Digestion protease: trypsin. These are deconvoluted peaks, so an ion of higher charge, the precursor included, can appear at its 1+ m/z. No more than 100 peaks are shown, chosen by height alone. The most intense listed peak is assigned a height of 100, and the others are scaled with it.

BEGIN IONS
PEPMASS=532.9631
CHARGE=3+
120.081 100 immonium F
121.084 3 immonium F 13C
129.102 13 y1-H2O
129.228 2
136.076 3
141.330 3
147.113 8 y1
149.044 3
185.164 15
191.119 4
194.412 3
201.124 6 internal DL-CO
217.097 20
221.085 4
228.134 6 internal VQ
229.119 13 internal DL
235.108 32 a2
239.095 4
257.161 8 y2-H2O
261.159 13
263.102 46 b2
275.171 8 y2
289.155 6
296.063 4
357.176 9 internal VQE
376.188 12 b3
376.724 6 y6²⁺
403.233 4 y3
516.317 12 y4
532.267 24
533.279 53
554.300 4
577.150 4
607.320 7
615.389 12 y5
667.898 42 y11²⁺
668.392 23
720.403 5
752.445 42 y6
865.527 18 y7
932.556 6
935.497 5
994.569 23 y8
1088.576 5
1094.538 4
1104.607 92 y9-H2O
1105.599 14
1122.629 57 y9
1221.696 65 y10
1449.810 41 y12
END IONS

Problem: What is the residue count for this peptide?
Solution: The peptide has 13 residues.

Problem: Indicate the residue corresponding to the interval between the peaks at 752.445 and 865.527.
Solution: Measured gap 113.082 versus residue mass 113.084: a match to leucine or isoleucine (L/I).

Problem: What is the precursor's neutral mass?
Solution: First m/z − 1.00728, then × 3: 1595.867 Da.

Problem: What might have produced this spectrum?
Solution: FDLVQELHVLQQK (very strong, 99%)